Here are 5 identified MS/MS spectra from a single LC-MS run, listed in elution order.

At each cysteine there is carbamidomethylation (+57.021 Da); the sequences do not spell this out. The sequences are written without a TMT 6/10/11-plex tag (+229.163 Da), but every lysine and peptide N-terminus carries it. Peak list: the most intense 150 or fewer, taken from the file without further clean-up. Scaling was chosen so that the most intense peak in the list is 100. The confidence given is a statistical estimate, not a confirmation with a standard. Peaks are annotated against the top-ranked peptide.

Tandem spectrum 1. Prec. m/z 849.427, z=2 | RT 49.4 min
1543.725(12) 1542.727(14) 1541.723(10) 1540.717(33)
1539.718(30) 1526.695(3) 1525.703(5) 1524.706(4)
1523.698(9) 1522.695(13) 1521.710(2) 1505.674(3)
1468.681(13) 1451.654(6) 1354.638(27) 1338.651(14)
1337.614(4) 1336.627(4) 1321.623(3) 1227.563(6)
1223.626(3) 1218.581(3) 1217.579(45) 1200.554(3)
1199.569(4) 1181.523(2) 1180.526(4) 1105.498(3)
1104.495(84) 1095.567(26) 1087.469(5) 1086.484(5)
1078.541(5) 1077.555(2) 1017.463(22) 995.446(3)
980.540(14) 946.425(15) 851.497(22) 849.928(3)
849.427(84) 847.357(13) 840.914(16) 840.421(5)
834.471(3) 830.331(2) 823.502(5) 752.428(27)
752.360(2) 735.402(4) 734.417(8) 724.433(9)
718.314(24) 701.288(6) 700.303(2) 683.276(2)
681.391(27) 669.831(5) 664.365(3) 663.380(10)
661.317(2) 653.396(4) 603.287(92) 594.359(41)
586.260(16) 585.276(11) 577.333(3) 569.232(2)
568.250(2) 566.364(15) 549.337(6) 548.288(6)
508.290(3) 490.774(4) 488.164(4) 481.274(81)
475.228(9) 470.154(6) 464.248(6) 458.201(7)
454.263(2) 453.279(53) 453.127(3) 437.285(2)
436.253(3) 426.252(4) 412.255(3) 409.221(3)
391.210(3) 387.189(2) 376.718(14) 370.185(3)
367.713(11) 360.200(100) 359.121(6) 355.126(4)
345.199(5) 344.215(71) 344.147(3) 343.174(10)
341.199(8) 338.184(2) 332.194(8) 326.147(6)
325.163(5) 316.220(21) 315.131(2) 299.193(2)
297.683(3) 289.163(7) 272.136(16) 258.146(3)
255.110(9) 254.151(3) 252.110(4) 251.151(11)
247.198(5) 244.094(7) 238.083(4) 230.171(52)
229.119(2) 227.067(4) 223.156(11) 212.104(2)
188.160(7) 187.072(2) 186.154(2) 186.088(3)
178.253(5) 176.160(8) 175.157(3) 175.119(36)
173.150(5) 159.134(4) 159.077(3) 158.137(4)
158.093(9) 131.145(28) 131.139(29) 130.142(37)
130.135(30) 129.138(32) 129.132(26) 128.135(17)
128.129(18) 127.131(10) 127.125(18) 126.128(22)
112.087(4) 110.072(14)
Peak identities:
- 360.200: y(3)
- 603.287: y(5)
- 849.427: precursor^2+
- 1104.495: y(10)
- 481.274: b(2)
- 344.215: b(1)
- 453.279: a(2)
- 230.171: cleaved tag
- 1217.579: y(11)
- 594.359: b(3)
- 130.142: reporter ion
- 175.119: y(1)
- 129.138: reporter ion
- 130.135: reporter ion
- 131.139: reporter ion
- 131.145: reporter ion
- 681.391: b(4)
- 1354.638: y(12)
- 752.428: b(5)
- 129.132: reporter ion
- 1095.567: b(8)
- 718.314: y(6)
- 1017.463: y(9)
- 851.497: b(6)
- 126.128: reporter ion
- 316.220: a(1)
- 127.125: reporter ion
- 128.129: reporter ion
- 128.135: reporter ion
- 272.136: y(2)-NH3
- 840.914: precursor-NH3^2+
- 586.260: y(5)-NH3
- 566.364: a(3)
- 946.425: y(8)
- 980.540: b(7)
- 1338.651: b(10)
- 110.072: H immonium
- 847.357: y(7)
- 223.156: int(HL-CO)
- 585.276: y(5)-H2O
- 251.151: int(HL)
- 343.174: y(3)-NH3
- 127.131: reporter ion
- 663.380: b(4)-H2O
- 475.228: y(4)
- 724.433: a(5)
- 158.093: y(1)-NH3
- 734.417: b(5)-H2O
- 289.163: y(2)
- 244.094: int(DQ)
- 458.201: y(4)-NH3
- 359.121: int(DQD)
- 701.288: y(6)-NH3
- 464.248: b(2)-NH3
- 548.288: b(8)^2+
- 1086.484: y(10)-H2O
- 1087.469: y(10)-NH3
- 840.421: precursor-H2O^2+
- 669.831: b(10)^2+
- 1078.541: b(8)-NH3
- 823.502: a(6)
- 490.774: b(7)^2+
- 1337.614: y(12)-NH3
- 1199.569: y(11)-H2O
- 735.402: b(5)-NH3
- 112.087: R-NH3 immonium
- 653.396: a(4)
- 488.164: int(EDQD)
- 426.252: b(6)^2+
- 1336.627: y(12)-H2O
- 664.365: b(4)-NH3
- 1218.581: y(11) iso1
- 186.088: int(AN)
- 834.471: b(6)-NH3
- 577.333: b(3)-NH3
- 409.221: int(HLSA)
- 1321.623: b(10)-NH3
- 258.146: int(SAV)
- 1105.498: y(10) iso1
- 1200.554: y(11)-NH3
- 159.077: int(SA)
- 1223.626: b(9)
- 849.928: precursor^2+ iso1
- 344.147: int(VED)
- 315.131: int(QDA)
- 338.184: int(HLS)
- 1077.555: b(8)-H2O
- 229.119: int(VE)
- 661.317: b(10)-NH3^2+
- 187.072: int(DA)
- 700.303: y(6)-H2O
- 387.189: int(SAVE)
- 830.331: y(7)-NH3
Plausible peptides:
1) NHLSAVEDQDANR 0.99
Chemical formula: C66[13C]4H113N22[15N]O26; Source protein: Translation initiation factor IF-2 (infB, Q24UI6); Residues whose order the peaks leave open: none

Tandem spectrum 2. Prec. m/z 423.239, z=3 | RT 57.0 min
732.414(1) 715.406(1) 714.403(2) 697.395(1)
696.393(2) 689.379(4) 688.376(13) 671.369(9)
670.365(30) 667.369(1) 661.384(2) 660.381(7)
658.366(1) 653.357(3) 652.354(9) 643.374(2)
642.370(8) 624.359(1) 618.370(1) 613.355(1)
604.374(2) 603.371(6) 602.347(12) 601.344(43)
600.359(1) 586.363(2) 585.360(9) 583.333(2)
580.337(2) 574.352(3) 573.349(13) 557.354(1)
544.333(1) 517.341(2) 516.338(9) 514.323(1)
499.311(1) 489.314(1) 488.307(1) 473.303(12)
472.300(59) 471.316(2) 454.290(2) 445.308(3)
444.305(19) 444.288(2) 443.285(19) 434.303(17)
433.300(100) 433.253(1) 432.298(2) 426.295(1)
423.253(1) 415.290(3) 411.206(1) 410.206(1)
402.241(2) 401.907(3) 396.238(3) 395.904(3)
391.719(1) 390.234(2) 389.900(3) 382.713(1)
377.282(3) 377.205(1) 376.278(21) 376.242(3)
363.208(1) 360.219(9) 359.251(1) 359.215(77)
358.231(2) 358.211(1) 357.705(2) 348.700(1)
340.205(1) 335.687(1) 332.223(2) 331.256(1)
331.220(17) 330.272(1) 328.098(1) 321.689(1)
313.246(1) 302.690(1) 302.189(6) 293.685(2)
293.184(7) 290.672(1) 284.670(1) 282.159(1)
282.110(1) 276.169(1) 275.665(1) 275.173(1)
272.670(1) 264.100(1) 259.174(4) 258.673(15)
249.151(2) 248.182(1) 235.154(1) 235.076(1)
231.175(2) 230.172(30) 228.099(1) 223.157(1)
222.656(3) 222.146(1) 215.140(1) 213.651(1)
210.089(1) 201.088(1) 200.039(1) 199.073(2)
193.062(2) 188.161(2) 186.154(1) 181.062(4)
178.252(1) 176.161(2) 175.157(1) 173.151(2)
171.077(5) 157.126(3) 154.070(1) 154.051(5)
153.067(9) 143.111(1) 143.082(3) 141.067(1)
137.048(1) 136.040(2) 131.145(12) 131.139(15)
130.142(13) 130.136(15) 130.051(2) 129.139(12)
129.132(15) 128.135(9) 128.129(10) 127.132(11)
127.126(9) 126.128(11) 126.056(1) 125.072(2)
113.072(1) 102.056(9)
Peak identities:
- 433.300: y(2)
- 359.215: b(1)
- 472.300: b(2)
- 601.344: b(3)
- 670.365: b(4)-H2O
- 230.172: cleaved tag
- 376.278: y(1)
- 444.305: a(2)
- 331.220: a(1)
- 434.303: y(2) iso1
- 131.139: reporter ion
- 258.673: y(3)-CH4SO^2+
- 129.132: reporter ion
- 130.136: reporter ion
- 130.142: reporter ion
- 573.349: a(3)
- 688.376: b(4)
- 129.139: reporter ion
- 131.145: reporter ion
- 473.303: b(2) iso1
- 602.347: b(3) iso1
- 127.132: reporter ion
- 126.128: reporter ion
- 128.129: reporter ion
- 127.126: reporter ion
- 671.369: b(4)-H2O iso1
- 516.338: y(3)-CH4SO
- 360.219: b(1) iso1
- 102.056: E immonium
- 128.135: reporter ion
- 660.381: a(4)
- 603.371: y(4)-CH4SO
- 689.379: b(4) iso1
- 259.174: y(3)-CH4SO^2+ iso1
- 445.308: a(2) iso1
- 574.352: a(3) iso1
- 415.290: y(2)-H2O
- 377.282: y(1) iso1
- 401.907: precursor-CH4SO^3+
- 402.241: precursor-CH4SO^3+ iso1
- 454.290: b(2)-H2O
- 583.333: b(3)-H2O
- 517.341: y(3)-CH4SO iso1
- 580.337: y(3)
- 661.384: a(4) iso1
- 231.175: cleaved tag iso1
- 332.223: a(1) iso1
- 604.374: y(4)-CH4SO iso1
- 282.159: y(3)-NH3^2+
- 235.076: int(SM(ox))
- 667.369: y(4)
- 290.672: y(3)^2+
- 732.414: y(5)-CH4SO
- 359.251: y(1)-NH3
Plausible peptides:
1) EIESM(ox)GK 0.99
Chemical formula: C48[13C]8H96N10[15N]2O18S; Source protein: Phosphoglycerate kinase (pgk, B8FXW2); Residues whose order the peaks leave open: none

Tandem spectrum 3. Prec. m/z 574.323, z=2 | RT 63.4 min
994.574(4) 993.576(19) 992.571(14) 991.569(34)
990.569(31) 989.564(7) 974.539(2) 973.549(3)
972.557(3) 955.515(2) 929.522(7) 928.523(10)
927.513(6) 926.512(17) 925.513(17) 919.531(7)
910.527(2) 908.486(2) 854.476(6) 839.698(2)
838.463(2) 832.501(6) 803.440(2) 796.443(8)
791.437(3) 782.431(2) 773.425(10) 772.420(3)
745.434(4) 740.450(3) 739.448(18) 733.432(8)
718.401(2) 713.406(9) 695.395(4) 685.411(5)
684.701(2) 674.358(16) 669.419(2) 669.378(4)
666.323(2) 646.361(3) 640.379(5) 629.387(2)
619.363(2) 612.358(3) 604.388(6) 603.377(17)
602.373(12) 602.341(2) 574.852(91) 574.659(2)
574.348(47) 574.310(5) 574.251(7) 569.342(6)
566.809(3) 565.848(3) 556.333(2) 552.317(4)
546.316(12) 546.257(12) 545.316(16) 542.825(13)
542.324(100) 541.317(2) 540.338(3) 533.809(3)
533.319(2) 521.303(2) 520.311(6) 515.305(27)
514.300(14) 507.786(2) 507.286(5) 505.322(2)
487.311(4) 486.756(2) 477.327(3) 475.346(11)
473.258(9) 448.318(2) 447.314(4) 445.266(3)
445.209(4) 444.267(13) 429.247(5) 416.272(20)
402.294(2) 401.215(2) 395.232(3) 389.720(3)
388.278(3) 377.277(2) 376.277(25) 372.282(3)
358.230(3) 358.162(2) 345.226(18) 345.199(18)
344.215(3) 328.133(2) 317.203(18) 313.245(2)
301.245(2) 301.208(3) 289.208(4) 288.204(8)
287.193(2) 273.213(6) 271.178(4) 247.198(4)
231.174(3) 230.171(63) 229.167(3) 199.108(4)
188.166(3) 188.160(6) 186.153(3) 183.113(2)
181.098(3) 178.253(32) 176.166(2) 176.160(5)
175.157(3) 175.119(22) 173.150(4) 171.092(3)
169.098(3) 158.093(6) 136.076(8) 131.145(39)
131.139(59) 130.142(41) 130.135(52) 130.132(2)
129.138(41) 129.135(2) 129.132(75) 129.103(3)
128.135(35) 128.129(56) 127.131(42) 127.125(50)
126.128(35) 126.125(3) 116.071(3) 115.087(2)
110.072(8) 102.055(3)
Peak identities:
- 542.324: precursor-CH4SO^2+
- 129.132: reporter ion
- 230.171: cleaved tag
- 131.139: reporter ion
- 128.129: reporter ion
- 130.135: reporter ion
- 127.125: reporter ion
- 127.131: reporter ion
- 130.142: reporter ion
- 129.138: reporter ion
- 131.145: reporter ion
- 128.135: reporter ion
- 126.128: reporter ion
- 515.305: b(3)
- 175.119: y(1)
- 416.272: a(2)
- 739.448: y(7)-CH4SO
- 317.203: a(1)
- 345.199: b(1)
- 444.267: b(2)
- 542.825: precursor-CH4SO^2+ iso1
- 713.406: b(5)
- 796.443: b(6)-CH4SO
- 288.204: y(2)
- 158.093: y(1)-NH3
- 569.342: y(5)-CH4SO
- 640.379: y(6)-CH4SO
- 685.411: a(5)
- 695.395: b(5)-H2O
- 487.311: a(3)
- 271.178: y(2)-NH3
- 612.358: b(4)
- 231.174: cleaved tag iso1
- 740.450: y(7)-CH4SO iso1
- 126.125: reporter ion
- 129.135: reporter ion
- 955.515: b(7)-H2O
- 130.132: reporter ion
- 803.440: y(7)
Plausible peptides:
1) DVAPTM(ox)LR 0.99
Chemical formula: C46[13C]4H87N12[15N]O15S; Source protein: 2,3-bisphosphoglycerate-independent phosphoglycerate mutase (gpmI, B8FXW0); Residues whose order the peaks leave open: none

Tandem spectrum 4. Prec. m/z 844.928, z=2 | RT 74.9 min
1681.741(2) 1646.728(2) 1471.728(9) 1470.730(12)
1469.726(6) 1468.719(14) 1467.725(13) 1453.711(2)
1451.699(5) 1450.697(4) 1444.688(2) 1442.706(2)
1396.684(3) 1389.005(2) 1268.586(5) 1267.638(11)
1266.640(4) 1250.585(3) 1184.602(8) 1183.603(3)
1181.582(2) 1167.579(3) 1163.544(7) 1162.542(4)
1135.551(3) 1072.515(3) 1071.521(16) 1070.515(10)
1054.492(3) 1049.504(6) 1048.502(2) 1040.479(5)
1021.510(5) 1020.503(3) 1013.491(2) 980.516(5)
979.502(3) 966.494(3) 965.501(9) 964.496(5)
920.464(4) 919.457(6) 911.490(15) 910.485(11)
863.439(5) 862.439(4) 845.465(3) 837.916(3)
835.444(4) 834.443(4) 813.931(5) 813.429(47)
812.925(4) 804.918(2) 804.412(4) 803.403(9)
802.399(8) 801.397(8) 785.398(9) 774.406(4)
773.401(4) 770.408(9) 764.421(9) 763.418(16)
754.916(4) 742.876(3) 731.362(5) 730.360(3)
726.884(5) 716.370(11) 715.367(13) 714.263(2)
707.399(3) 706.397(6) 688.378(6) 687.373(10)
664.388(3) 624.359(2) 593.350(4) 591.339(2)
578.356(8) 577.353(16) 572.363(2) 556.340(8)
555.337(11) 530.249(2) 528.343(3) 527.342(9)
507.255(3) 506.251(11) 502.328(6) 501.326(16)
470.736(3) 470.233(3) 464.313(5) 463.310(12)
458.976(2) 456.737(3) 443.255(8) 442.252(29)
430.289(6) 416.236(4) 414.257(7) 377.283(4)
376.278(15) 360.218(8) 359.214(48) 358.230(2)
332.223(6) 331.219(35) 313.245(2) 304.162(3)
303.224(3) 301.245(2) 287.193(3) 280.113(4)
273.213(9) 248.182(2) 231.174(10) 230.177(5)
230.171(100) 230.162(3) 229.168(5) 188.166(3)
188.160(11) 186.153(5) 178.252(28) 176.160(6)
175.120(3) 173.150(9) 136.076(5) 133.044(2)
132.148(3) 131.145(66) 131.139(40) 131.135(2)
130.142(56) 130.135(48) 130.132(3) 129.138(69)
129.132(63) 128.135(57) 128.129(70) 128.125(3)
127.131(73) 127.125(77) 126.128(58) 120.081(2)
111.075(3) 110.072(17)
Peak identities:
- 230.171: cleaved tag
- 127.125: reporter ion
- 127.131: reporter ion
- 128.129: reporter ion
- 129.138: reporter ion
- 131.145: reporter ion
- 129.132: reporter ion
- 126.128: reporter ion
- 128.135: reporter ion
- 130.142: reporter ion
- 130.135: reporter ion
- 359.214: b(1)
- 131.139: reporter ion
- 331.219: a(1)
- 442.252: b(2)-CH4SO
- 763.418: y(5)
- 577.353: y(3)
- 376.278: y(1)
- 715.367: b(4)-CH4SO
- 463.310: y(2)
- 910.485: y(6)
- 716.370: b(4)-CH4SO iso1
- 555.337: b(3)-CH4SO
- 506.251: b(2)
- 1070.515: y(7)
- 231.174: cleaved tag iso1
- 764.421: y(5) iso1
- 556.340: b(3)-CH4SO iso1
- 360.218: b(1) iso1
- 443.255: b(2)-CH4SO iso1
- 578.356: y(3) iso1
- 919.457: b(6)-CH4SO
- 332.223: a(1) iso1
- 706.397: y(4)
- 464.313: y(2) iso1
- 920.464: b(6)-CH4SO iso1
- 862.439: b(5)-CH4SO
- 812.925: precursor-CH4SO^2+
- 1162.542: b(8)-CH4SO
- 377.283: y(1) iso1
- 1266.640: y(9)-CH4SO
- 707.399: y(4) iso1
- 132.148: reporter ion iso1
- 507.255: b(2) iso1
- 1183.603: y(8)
- 130.132: reporter ion
- 128.125: reporter ion
- 120.081: F immonium
- 1048.502: b(7)-CH4SO
- 131.135: reporter ion
- 591.339: a(3)
- 133.044: C(cam) immonium
Plausible peptides:
1) EM(ox)ICFGENSK 0.99
Chemical formula: C66[13C]8H119N15[15N]2O23S2; Source protein: Uncharacterized protein (Dhaf_0565, B8FUY6); Residues whose order the peaks leave open: none

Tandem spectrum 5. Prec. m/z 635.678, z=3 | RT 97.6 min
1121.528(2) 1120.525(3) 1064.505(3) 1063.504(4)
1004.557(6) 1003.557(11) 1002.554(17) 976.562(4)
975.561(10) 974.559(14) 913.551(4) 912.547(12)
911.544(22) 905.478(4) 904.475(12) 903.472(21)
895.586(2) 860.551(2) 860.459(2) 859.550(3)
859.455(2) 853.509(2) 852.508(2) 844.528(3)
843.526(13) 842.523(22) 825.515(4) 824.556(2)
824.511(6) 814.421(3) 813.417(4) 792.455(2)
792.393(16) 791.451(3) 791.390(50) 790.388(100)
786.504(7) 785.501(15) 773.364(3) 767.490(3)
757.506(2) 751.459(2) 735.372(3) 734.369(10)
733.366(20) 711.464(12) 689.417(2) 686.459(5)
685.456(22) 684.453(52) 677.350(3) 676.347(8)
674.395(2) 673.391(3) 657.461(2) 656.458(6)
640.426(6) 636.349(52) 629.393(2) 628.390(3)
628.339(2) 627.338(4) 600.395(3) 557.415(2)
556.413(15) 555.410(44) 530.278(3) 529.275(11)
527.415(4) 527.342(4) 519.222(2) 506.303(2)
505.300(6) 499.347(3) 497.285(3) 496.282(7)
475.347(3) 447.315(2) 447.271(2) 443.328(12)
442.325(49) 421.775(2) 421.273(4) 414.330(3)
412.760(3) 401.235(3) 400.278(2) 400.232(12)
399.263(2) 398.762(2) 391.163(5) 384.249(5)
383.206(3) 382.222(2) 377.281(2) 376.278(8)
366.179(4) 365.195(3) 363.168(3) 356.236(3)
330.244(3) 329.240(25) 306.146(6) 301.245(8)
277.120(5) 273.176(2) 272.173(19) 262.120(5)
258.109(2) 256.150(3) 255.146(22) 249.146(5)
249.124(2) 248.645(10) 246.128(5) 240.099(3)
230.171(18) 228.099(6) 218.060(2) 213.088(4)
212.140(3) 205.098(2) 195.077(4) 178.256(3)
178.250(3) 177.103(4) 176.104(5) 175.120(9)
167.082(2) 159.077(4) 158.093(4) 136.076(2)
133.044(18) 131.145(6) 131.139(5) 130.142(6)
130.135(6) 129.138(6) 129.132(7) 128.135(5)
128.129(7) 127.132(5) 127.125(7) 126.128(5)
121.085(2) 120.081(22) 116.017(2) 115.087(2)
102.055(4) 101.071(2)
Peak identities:
- 790.388: y(7)
- 684.453: b(4)
- 791.390: y(7) iso1
- 442.325: b(2)
- 555.410: b(3)
- 329.240: b(1)
- 685.456: b(4) iso1
- 842.523: b(6)
- 120.081: F immonium
- 255.146: y(2)-NH3
- 903.472: y(8)
- 733.366: y(6)
- 272.173: y(2)
- 230.171: cleaved tag
- 133.044: C(cam) immonium
- 1002.554: b(7)
- 792.393: y(7) iso2
- 556.413: b(3) iso1
- 785.501: b(5)
- 974.559: a(7)
- 843.526: b(6) iso1
- 904.475: y(8) iso1
- 400.232: y(3)
- 443.328: b(2) iso1
- 529.275: y(4)
- 1003.557: b(7) iso1
- 734.369: y(6) iso1
- 975.561: a(7) iso1
- 175.120: y(1)
- 301.245: a(1)
- 676.347: y(5)
- 129.132: reporter ion
- 786.504: b(5) iso1
- 128.129: reporter ion
- 127.125: reporter ion
- 131.145: reporter ion
- 130.142: reporter ion
- 656.458: a(4)
- 129.138: reporter ion
- 824.511: b(6)-H2O
- 130.135: reporter ion
- 1004.557: b(7) iso2
- 391.163: int(GGFE)
- 127.132: reporter ion
- 131.139: reporter ion
- 277.120: int(FE)
- 126.128: reporter ion
- 262.120: int(GGF)
- 128.135: reporter ion
- 686.459: b(4) iso2
- 158.093: y(1)-NH3
- 527.415: a(3)
- 102.055: E immonium
- 905.478: y(8) iso2
- 177.103: int(GF-CO)
- 825.515: b(6)-H2O iso1
- 976.562: a(7) iso2
- 1063.504: y(9)
- 159.077: int(TG)
- 767.490: b(5)-H2O
- 530.278: y(4) iso1
- 677.350: y(5) iso1
- 844.528: b(6) iso2
- 240.099: int(EQ-H2O)
- 383.206: y(3)-NH3
- 401.235: y(3) iso1
- 256.150: y(2)-NH3 iso1
- 773.364: y(7)-NH3
- 414.330: a(2)
- 1064.505: y(9) iso1
- 1120.525: y(10)
- 330.244: b(1) iso1
- 735.372: y(6) iso2
- 249.124: int(FE-CO)
- 218.060: int(GC)
- 657.461: a(4) iso1
- 101.071: Q immonium
- 273.176: y(2) iso1
- 757.506: a(5)
- 1121.528: y(10) iso1
- 258.109: int(EQ)
- 557.415: b(3) iso2
- 205.098: int(GF)
- 382.222: y(3)-H2O
- 121.085: F immonium iso1
Plausible peptides:
1) VLIETGCIGGFEQPR 0.99
Chemical formula: C81[13C]4H138N21[15N]O25S; Source protein: Methionine synthase (Dhaf_2318, B8FTB5); Residues whose order the peaks leave open: none

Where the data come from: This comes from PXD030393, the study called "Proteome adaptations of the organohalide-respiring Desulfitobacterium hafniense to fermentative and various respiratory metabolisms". Source organism: Desulfitobacterium hafniense DCB-2. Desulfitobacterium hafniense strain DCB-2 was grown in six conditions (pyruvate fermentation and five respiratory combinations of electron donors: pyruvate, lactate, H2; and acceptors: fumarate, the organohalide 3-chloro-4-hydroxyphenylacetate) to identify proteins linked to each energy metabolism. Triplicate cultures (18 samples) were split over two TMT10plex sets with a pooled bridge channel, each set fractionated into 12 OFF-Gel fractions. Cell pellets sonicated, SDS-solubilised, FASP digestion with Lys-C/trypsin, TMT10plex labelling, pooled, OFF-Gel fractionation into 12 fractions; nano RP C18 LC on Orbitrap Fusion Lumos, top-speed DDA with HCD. Conditions of this sample: strain: DCB-2; material: cells; extract: OFF-Gel peptide fraction; fraction: 02. Enzyme used for proteolysis: trypsin. Measured on Orbitrap Fusion Lumos (HCD).